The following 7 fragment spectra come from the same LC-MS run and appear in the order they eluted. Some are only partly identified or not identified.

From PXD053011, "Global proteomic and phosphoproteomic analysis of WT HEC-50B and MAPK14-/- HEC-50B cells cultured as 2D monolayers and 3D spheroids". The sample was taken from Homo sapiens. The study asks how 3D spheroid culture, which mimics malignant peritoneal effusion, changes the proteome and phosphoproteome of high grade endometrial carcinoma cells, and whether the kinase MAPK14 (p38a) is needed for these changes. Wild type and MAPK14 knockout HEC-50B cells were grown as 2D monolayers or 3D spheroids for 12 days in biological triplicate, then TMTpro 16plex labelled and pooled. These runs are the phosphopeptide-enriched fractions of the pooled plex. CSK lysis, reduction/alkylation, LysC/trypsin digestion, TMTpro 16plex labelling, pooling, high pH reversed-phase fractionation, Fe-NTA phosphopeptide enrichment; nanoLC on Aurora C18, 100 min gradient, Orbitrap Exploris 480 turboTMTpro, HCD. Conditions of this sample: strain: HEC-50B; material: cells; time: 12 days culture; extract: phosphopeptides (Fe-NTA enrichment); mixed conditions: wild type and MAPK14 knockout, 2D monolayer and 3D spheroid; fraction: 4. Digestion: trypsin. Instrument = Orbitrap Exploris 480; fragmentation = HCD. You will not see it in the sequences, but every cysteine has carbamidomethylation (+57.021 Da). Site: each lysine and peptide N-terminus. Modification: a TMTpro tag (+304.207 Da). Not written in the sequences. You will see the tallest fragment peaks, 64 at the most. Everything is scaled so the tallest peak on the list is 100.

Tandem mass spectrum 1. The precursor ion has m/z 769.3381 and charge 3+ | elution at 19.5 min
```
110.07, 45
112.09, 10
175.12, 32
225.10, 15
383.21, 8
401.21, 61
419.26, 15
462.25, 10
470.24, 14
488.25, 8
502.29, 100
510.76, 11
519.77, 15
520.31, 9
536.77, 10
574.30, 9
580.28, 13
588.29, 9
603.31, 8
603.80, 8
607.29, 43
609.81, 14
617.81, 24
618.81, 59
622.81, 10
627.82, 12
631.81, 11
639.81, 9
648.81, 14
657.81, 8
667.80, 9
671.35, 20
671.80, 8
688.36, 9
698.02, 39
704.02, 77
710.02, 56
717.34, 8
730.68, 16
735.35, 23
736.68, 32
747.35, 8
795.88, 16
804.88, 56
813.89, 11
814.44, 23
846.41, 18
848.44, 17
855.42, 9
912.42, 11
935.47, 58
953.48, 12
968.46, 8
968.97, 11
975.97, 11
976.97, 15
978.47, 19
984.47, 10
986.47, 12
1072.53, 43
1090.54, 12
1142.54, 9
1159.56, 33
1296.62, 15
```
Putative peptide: NT[+79.9663]PSQHSHSIQHS[+79.9663]PER
Confidence in the match: 0.85
Next best: NTPS[+79.9663]QHSHSIQHS[+79.9663]PER, 0.15
Chemical formula: C83[13C]7H143N29[15N]2O36P2
Protein: Bcl-2-associated transcription factor 1 (BCLAF1, Q9NYF8)
Peak identities under the best match:
```
110.07, 45 "imm(H)"
112.09, 10 "imm(R-NH3)"
175.12, 32 "y1+"
225.10, 15 "internal HS"
383.21, 8 "y3-H2O+"
401.21, 61 "y3+"
419.26, 15 "b1+"
462.25, 10 "unknown"
470.24, 14 "y4-H3PO4+"
488.25, 8 "unknown"
502.29, 100 "b2-H3PO4+"
510.76, 11 "unknown"
519.77, 15 "b7-H3PO4++"
520.31, 9 "unknown"
536.77, 10 "y9-H3PO4++"
574.30, 9 "unknown"
580.28, 13 "y10-H3PO4++"
588.29, 9 "b8-H3PO4++"
603.31, 8 "unknown"
603.80, 8 "unknown"
607.29, 43 "y5-H3PO4+"
609.81, 14 "unknown"
617.81, 24 "unknown"
618.81, 59 "unknown"
622.81, 10 "unknown"
627.82, 12 "unknown"
631.81, 11 "b9-H3PO4++"
639.81, 9 "unknown"
648.81, 14 "y11-H3PO4++"
657.81, 8 "unknown"
667.80, 9 "unknown"
671.35, 20 "unknown"
671.80, 8 "b9-H2O++"
688.36, 9 "b10-H3PO4++"
698.02, 39 "unknown"
704.02, 77 "unknown"
710.02, 56 "unknown"
717.34, 8 "unknown"
730.68, 16 "unknown"
735.35, 23 "y6-H3PO4+"
736.68, 32 "p-H3PO4+++"
747.35, 8 "unknown"
795.88, 16 "unknown"
804.88, 56 "y14-H3PO4++"
813.89, 11 "unknown"
814.44, 23 "b5-H3PO4+"
846.41, 18 "unknown"
848.44, 17 "y7-H3PO4+"
855.42, 9 "unknown"
912.42, 11 "b5+"
935.47, 58 "y8-H3PO4+"
953.48, 12 "unknown"
968.46, 8 "unknown"
968.97, 11 "unknown"
975.97, 11 "unknown"
976.97, 15 "unknown"
978.47, 19 "unknown"
984.47, 10 "unknown"
986.47, 12 "unknown"
1072.53, 43 "y9-H3PO4+"
1090.54, 12 "unknown"
1142.54, 9 "unknown"
1159.56, 33 "y10-H3PO4+"
1296.62, 15 "y11-H3PO4+"
```

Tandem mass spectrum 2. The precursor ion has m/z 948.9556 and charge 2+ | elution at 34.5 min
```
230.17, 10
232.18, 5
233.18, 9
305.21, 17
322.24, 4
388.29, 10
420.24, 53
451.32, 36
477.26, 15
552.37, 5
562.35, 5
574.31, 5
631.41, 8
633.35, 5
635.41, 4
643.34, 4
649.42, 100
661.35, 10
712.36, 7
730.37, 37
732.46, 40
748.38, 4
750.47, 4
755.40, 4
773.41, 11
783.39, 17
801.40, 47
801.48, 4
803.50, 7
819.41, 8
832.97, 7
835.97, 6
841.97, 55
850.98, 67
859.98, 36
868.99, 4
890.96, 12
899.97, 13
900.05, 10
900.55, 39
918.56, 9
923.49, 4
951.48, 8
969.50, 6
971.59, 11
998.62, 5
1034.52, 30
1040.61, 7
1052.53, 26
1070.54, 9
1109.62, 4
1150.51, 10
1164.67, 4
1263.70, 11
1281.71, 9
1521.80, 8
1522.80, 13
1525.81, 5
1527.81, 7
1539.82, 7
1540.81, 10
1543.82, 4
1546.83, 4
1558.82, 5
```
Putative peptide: DGPSS[+79.9663]APAT[+79.9663]PTK
Confidence in the match: 0.95
Next best: none close
Chemical formula: C63[13C]14H129N15[15N]4O31P2
Protein: Deubiquitinating protein VCPIP1 (VCPIP1, Q96JH7)
Peak identities:
```
230.17, 10 "unknown"
232.18, 5 "unknown"
233.18, 9 "unknown"
305.21, 17 "tag ion"
322.24, 4 "unknown"
388.29, 10 "unknown"
420.24, 53 "b1+"
451.32, 36 "y1+"
477.26, 15 "b2+"
552.37, 5 "y2+"
562.35, 5 "unknown"
574.31, 5 "b3+"
631.41, 8 "y3-H2O+"
633.35, 5 "a4+"
635.41, 4 "unknown"
643.34, 4 "b4-H2O+"
649.42, 100 "y3+"
661.35, 10 "b4+"
712.36, 7 "unknown"
730.37, 37 "b5-H3PO4+"
732.46, 40 "y4-H3PO4+"
748.38, 4 "unknown"
750.47, 4 "unknown"
755.40, 4 "unknown"
773.41, 11 "unknown"
783.39, 17 "unknown"
801.40, 47 "b6-H3PO4+"
801.48, 4 "unknown"
803.50, 7 "y5-H3PO4+"
819.41, 8 "unknown"
832.97, 7 "unknown"
835.97, 6 "unknown"
841.97, 55 "unknown"
850.98, 67 "unknown"
859.98, 36 "unknown"
868.99, 4 "unknown"
890.96, 12 "unknown"
899.97, 13 "p-H3PO4++"
900.05, 10 "unknown"
900.55, 39 "y6-H3PO4+"
918.56, 9 "unknown"
923.49, 4 "unknown"
951.48, 8 "unknown"
969.50, 6 "b8-H3PO4+"
971.59, 11 "y7-H3PO4+"
998.62, 5 "unknown"
1034.52, 30 "unknown"
1040.61, 7 "unknown"
1052.53, 26 "y7-NH3+"
1070.54, 9 "unknown"
1109.62, 4 "unknown"
1150.51, 10 "b9-H3PO4+"
1164.67, 4 "unknown"
1263.70, 11 "unknown"
1281.71, 9 "unknown"
1521.80, 8 "unknown"
1522.80, 13 "unknown"
1525.81, 5 "unknown"
1527.81, 7 "unknown"
1539.82, 7 "unknown"
1540.81, 10 "unknown"
1543.82, 4 "unknown"
1546.83, 4 "unknown"
1558.82, 5 "unknown"
```

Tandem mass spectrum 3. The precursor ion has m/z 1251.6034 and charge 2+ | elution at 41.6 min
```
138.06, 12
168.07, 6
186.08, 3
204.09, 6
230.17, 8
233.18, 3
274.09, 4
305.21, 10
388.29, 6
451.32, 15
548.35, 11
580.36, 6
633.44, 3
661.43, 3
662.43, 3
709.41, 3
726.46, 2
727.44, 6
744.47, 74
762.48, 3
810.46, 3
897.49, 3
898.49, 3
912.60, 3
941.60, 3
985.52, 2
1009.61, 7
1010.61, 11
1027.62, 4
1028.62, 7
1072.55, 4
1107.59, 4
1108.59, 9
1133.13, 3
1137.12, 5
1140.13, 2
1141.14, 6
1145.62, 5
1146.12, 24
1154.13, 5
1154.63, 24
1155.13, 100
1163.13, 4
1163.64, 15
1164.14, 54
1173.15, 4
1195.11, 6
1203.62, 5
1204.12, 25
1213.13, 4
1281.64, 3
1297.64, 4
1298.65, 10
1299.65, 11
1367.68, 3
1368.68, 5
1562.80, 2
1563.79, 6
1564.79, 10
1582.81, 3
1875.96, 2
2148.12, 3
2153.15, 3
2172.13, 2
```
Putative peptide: SRLT[+79.9663]PVS[+79.9663]PESSSTEEK
Confidence in the match: 0.60
Next best: SRLTPVS[+79.9663]PES[+79.9663]SSTEEK, 0.10; SRLTPVS[+79.9663]PESS[+79.9663]STEEK, 0.10; SRLT[+79.9663]PVSPES[+79.9663]SSTEEK, 0.10
Protein: Sequestosome-1 (SQSTM1, Q13501)
Peak identities under the best match:
```
138.06, 12 "unknown"
168.07, 6 "unknown"
186.08, 3 "unknown"
204.09, 6 "unknown"
230.17, 8 "unknown"
233.18, 3 "unknown"
274.09, 4 "unknown"
305.21, 10 "tag ion"
388.29, 6 "unknown"
451.32, 15 "y1+"
548.35, 11 "b2+"
580.36, 6 "y2+"
633.44, 3 "a3+"
661.43, 3 "b3+"
662.43, 3 "unknown"
709.41, 3 "y3+"
726.46, 2 "unknown"
727.44, 6 "unknown"
744.47, 74 "b4-H3PO4+"
762.48, 3 "unknown"
810.46, 3 "y4+"
897.49, 3 "y5+"
898.49, 3 "y5+ iso1"
912.60, 3 "unknown"
941.60, 3 "unknown"
985.52, 2 "unknown"
1009.61, 7 "unknown"
1010.61, 11 "unknown"
1027.62, 4 "unknown"
1028.62, 7 "unknown"
1072.55, 4 "unknown"
1107.59, 4 "b7-H3PO4+"
1108.59, 9 "unknown"
1133.13, 3 "unknown"
1137.12, 5 "unknown"
1140.13, 2 "unknown"
1141.14, 6 "unknown"
1145.62, 5 "unknown"
1146.12, 24 "unknown"
1154.13, 5 "unknown"
1154.63, 24 "unknown"
1155.13, 100 "unknown"
1163.13, 4 "unknown"
1163.64, 15 "unknown"
1164.14, 54 "unknown"
1173.15, 4 "unknown"
1195.11, 6 "unknown"
1203.62, 5 "unknown"
1204.12, 25 "unknown"
1213.13, 4 "unknown"
1281.64, 3 "unknown"
1297.64, 4 "y9+"
1298.65, 10 "unknown"
1299.65, 11 "unknown"
1367.68, 3 "unknown"
1368.68, 5 "unknown"
1562.80, 2 "y12-H3PO4+"
1563.79, 6 "unknown"
1564.79, 10 "unknown"
1582.81, 3 "unknown"
1875.96, 2 "unknown"
2148.12, 3 "unknown"
2153.15, 3 "unknown"
2172.13, 2 "unknown"
```

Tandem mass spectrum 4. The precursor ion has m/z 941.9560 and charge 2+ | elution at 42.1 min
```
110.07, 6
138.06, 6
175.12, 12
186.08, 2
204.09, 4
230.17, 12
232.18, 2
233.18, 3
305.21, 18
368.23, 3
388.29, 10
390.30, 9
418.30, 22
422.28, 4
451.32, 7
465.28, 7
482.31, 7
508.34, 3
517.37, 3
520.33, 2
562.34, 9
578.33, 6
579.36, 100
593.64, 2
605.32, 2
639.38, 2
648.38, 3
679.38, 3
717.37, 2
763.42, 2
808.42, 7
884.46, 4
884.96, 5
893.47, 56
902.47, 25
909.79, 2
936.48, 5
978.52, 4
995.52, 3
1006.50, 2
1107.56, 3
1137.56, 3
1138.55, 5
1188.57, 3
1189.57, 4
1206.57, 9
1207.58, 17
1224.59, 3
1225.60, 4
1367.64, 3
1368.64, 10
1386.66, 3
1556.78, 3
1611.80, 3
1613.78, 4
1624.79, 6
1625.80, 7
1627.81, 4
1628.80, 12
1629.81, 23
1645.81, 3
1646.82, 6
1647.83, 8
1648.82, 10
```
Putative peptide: ICTEQSNS[+79.9663]PPPIR
Confidence in the match: 0.95
Next best: none close
Chemical formula: C70[13C]7H129N20[15N]2O28PS
Protein: Tyrosine-protein phosphatase non-receptor type 14 (PTPN14, Q15678)
Peak identities:
```
110.07, 6 "unknown"
138.06, 6 "unknown"
175.12, 12 "y1+"
186.08, 2 "unknown"
204.09, 4 "unknown"
230.17, 12 "unknown"
232.18, 2 "unknown"
233.18, 3 "unknown"
305.21, 18 "tag ion"
368.23, 3 "y3-NH3+"
388.29, 10 "unknown"
390.30, 9 "a1+"
418.30, 22 "b1+"
422.28, 4 "unknown"
451.32, 7 "unknown"
465.28, 7 "y4-NH3+"
482.31, 7 "y4+"
508.34, 3 "unknown"
517.37, 3 "unknown"
520.33, 2 "unknown"
562.34, 9 "y5-NH3+"
578.33, 6 "b2+"
579.36, 100 "y5+"
593.64, 2 "unknown"
605.32, 2 "unknown"
639.38, 2 "unknown"
648.38, 3 "y6-H3PO4+"
679.38, 3 "b3+"
717.37, 2 "unknown"
763.42, 2 "unknown"
808.42, 7 "b4+"
884.46, 4 "unknown"
884.96, 5 "unknown"
893.47, 56 "unknown"
902.47, 25 "unknown"
909.79, 2 "unknown"
936.48, 5 "b5+"
978.52, 4 "unknown"
995.52, 3 "unknown"
1006.50, 2 "unknown"
1107.56, 3 "unknown"
1137.56, 3 "b7+"
1138.55, 5 "unknown"
1188.57, 3 "unknown"
1189.57, 4 "unknown"
1206.57, 9 "b8-H3PO4+"
1207.58, 17 "unknown"
1224.59, 3 "unknown"
1225.60, 4 "unknown"
1367.64, 3 "y12-H3PO4+"
1368.64, 10 "unknown"
1386.66, 3 "unknown"
1556.78, 3 "unknown"
1611.80, 3 "unknown"
1613.78, 4 "unknown"
1624.79, 6 "unknown"
1625.80, 7 "unknown"
1627.81, 4 "unknown"
1628.80, 12 "unknown"
1629.81, 23 "unknown"
1645.81, 3 "unknown"
1646.82, 6 "unknown"
1647.83, 8 "unknown"
1648.82, 10 "unknown"
```

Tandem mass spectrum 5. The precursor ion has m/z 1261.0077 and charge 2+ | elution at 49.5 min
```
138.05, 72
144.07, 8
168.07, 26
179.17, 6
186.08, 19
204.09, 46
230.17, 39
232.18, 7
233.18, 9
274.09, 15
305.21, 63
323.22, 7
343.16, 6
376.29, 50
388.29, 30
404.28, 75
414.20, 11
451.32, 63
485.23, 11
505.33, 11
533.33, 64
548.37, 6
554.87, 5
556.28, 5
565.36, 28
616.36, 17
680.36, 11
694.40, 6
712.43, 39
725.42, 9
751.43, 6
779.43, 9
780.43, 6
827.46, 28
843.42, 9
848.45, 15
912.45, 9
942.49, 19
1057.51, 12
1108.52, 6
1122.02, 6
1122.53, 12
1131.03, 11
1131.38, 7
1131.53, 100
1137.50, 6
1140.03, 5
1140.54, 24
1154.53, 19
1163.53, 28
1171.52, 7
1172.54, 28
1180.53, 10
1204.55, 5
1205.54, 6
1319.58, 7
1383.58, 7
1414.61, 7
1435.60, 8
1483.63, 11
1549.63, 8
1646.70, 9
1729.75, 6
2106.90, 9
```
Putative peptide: VEM[+15.9949]YS[+79.9663]GS[+79.9663]DDDDDFNK
Confidence in the match: 0.99
Next best: none close
Chemical formula: C87[13C]14H153N19[15N]4O45P2S
Protein: Eukaryotic translation initiation factor 5B (EIF5B, O60841)
Peak identities:
```
138.05, 72 "unknown"
144.07, 8 "unknown"
168.07, 26 "unknown"
179.17, 6 "unknown"
186.08, 19 "unknown"
204.09, 46 "unknown"
230.17, 39 "unknown"
232.18, 7 "unknown"
233.18, 9 "unknown"
274.09, 15 "unknown"
305.21, 63 "tag ion"
323.22, 7 "unknown"
343.16, 6 "unknown"
376.29, 50 "a1+"
388.29, 30 "unknown"
404.28, 75 "b1+"
414.20, 11 "unknown"
451.32, 63 "y1+"
485.23, 11 "unknown"
505.33, 11 "a2+"
533.33, 64 "b2+"
548.37, 6 "unknown"
554.87, 5 "unknown"
556.28, 5 "unknown"
565.36, 28 "y2+"
616.36, 17 "b3-CH4SO+"
680.36, 11 "b3+"
694.40, 6 "unknown"
712.43, 39 "y3+"
725.42, 9 "unknown"
751.43, 6 "unknown"
779.43, 9 "unknown"
780.43, 6 "unknown"
827.46, 28 "y4+"
843.42, 9 "b4+"
848.45, 15 "unknown"
912.45, 9 "b5-H3PO4+"
942.49, 19 "y5+"
1057.51, 12 "y6+"
1108.52, 6 "unknown"
1122.02, 6 "unknown"
1122.53, 12 "unknown"
1131.03, 11 "unknown"
1131.38, 7 "unknown"
1131.53, 100 "unknown"
1137.50, 6 "unknown"
1140.03, 5 "unknown"
1140.54, 24 "unknown"
1154.53, 19 "y7-H2O+"
1163.53, 28 "unknown"
1171.52, 7 "unknown"
1172.54, 28 "y7+"
1180.53, 10 "unknown"
1204.55, 5 "unknown"
1205.54, 6 "unknown"
1319.58, 7 "unknown"
1383.58, 7 "unknown"
1414.61, 7 "unknown"
1435.60, 8 "unknown"
1483.63, 11 "unknown"
1549.63, 8 "unknown"
1646.70, 9 "unknown"
1729.75, 6 "unknown"
2106.90, 9 "unknown"
```

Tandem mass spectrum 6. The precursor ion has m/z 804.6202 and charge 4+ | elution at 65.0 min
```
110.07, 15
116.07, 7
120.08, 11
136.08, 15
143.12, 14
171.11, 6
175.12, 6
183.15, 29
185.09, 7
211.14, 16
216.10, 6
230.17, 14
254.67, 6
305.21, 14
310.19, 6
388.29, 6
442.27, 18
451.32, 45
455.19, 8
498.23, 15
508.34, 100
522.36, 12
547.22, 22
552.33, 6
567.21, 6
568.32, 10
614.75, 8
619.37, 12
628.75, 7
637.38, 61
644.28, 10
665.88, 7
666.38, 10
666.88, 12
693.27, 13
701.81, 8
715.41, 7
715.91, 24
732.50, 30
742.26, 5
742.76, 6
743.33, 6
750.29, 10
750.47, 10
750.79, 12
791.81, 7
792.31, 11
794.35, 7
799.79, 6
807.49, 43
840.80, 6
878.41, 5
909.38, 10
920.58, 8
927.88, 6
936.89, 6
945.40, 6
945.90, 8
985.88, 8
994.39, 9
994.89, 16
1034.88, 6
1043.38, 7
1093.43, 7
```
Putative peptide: HGS[+79.9663]GADS[+79.9663]DYENTQSGDPLLGLEGK
Confidence in the match: 0.99
Next best: none close
Chemical formula: C117[13C]14H207N31[15N]4O54P2
Protein: ARF GTPase-activating protein GIT1 (GIT1, Q9Y2X7)
Peak identities:
```
110.07, 15 "imm(H)"
116.07, 7 "unknown"
120.08, 11 "unknown"
136.08, 15 "imm(Y)"
143.12, 14 "internal LG-CO"
171.11, 6 "internal LG"
175.12, 6 "unknown"
183.15, 29 "internal PL-CO"
185.09, 7 "unknown"
211.14, 16 "internal PL"
216.10, 6 "internal NT"
230.17, 14 "unknown"
254.67, 6 "y2++"
305.21, 14 "tag ion"
310.19, 6 "y3-H2O++"
388.29, 6 "unknown"
442.27, 18 "b1+"
451.32, 45 "y1+"
455.19, 8 "b6++"
498.23, 15 "unknown"
508.34, 100 "y2+"
522.36, 12 "unknown"
547.22, 22 "b8-H3PO4++"
552.33, 6 "unknown"
567.21, 6 "unknown"
568.32, 10 "b3-H3PO4+"
614.75, 8 "unknown"
619.37, 12 "y3-H2O+"
628.75, 7 "b9-H3PO4++"
637.38, 61 "y3+"
644.28, 10 "unknown"
665.88, 7 "unknown"
666.38, 10 "unknown"
666.88, 12 "unknown"
693.27, 13 "b10-H3PO4++"
701.81, 8 "unknown"
715.41, 7 "unknown"
715.91, 24 "unknown"
732.50, 30 "unknown"
742.26, 5 "b10++"
742.76, 6 "b10++ iso1"
743.33, 6 "unknown"
750.29, 10 "b11-H3PO4++"
750.47, 10 "y4+"
750.79, 12 "b11-H3PO4++ iso1"
791.81, 7 "unknown"
792.31, 11 "unknown"
794.35, 7 "b5+"
799.79, 6 "unknown"
807.49, 43 "y5+"
840.80, 6 "b12-H2O++"
878.41, 5 "unknown"
909.38, 10 "b6+"
920.58, 8 "y6+"
927.88, 6 "unknown"
936.89, 6 "unknown"
945.40, 6 "unknown"
945.90, 8 "unknown"
985.88, 8 "unknown"
994.39, 9 "b16-H3PO4++"
994.89, 16 "b16-H3PO4++ iso1"
1034.88, 6 "unknown"
1043.38, 7 "b16++"
1093.43, 7 "b8-H3PO4+"
```

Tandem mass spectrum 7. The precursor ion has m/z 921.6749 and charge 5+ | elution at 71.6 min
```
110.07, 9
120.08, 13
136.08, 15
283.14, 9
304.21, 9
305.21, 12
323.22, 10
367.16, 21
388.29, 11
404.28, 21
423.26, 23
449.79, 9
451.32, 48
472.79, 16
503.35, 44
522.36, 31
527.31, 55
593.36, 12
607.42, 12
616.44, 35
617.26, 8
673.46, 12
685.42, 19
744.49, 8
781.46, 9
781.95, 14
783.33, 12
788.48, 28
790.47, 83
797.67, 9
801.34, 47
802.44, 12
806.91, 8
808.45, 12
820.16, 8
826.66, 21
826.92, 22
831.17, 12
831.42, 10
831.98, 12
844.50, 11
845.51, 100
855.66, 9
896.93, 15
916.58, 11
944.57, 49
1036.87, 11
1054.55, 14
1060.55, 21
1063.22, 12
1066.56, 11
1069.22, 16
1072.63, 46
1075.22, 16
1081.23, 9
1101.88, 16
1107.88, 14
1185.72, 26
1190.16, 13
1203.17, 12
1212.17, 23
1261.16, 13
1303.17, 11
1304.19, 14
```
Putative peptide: VVLGDGVQLPPGDYSTT[+79.9663]PGGTLFSTT[+79.9663]PGGTRIIYDRK
Confidence in the match: 0.55
Next best: VVLGDGVQLPPGDYS[+79.9663]TTPGGTLFSTT[+79.9663]PGGTRIIYDRK, 0.15; VVLGDGVQLPPGDYST[+79.9663]TPGGTLFSTT[+79.9663]PGGTRIIYDRK, 0.05; VVLGDGVQLPPGDY[+79.9663]STTPGGTLFSTT[+79.9663]PGGTRIIYDRK, 0.05
Peak identities under the best match:
```
110.07, 9 "unknown"
120.08, 13 "imm(F)"
136.08, 15 "imm(Y)"
283.14, 9 "unknown"
304.21, 9 "y2++"
305.21, 12 "tag ion"
323.22, 10 "unknown"
367.16, 21 "internal PPGD"
388.29, 11 "unknown"
404.28, 21 "b1+"
423.26, 23 "unknown"
449.79, 9 "unknown"
451.32, 48 "y1+"
472.79, 16 "unknown"
503.35, 44 "b2+"
522.36, 31 "unknown"
527.31, 55 "y11+++"
593.36, 12 "unknown"
607.42, 12 "y2+"
616.44, 35 "b3+"
617.26, 8 "internal PPGDYS"
673.46, 12 "b4+"
685.42, 19 "unknown"
744.49, 8 "unknown"
781.46, 9 "y11-H2O++"
781.95, 14 "y11-NH3++"
783.33, 12 "unknown"
788.48, 28 "b5+"
790.47, 83 "y11++"
797.67, 9 "unknown"
801.34, 47 "unknown"
802.44, 12 "unknown"
806.91, 8 "unknown"
808.45, 12 "unknown"
820.16, 8 "unknown"
826.66, 21 "unknown"
826.92, 22 "unknown"
831.17, 12 "unknown"
831.42, 10 "unknown"
831.98, 12 "y12-H3PO4++"
844.50, 11 "unknown"
845.51, 100 "b6+"
855.66, 9 "unknown"
896.93, 15 "unknown"
916.58, 11 "a7+"
944.57, 49 "b7+"
1036.87, 11 "unknown"
1054.55, 14 "unknown"
1060.55, 21 "unknown"
1063.22, 12 "unknown"
1066.56, 11 "unknown"
1069.22, 16 "unknown"
1072.63, 46 "b8+"
1075.22, 16 "unknown"
1081.23, 9 "unknown"
1101.88, 16 "unknown"
1107.88, 14 "unknown"
1185.72, 26 "b9+"
1190.16, 13 "unknown"
1203.17, 12 "unknown"
1212.17, 23 "y20-H3PO4++"
1261.16, 13 "y20++"
1303.17, 11 "unknown"
1304.19, 14 "unknown"
```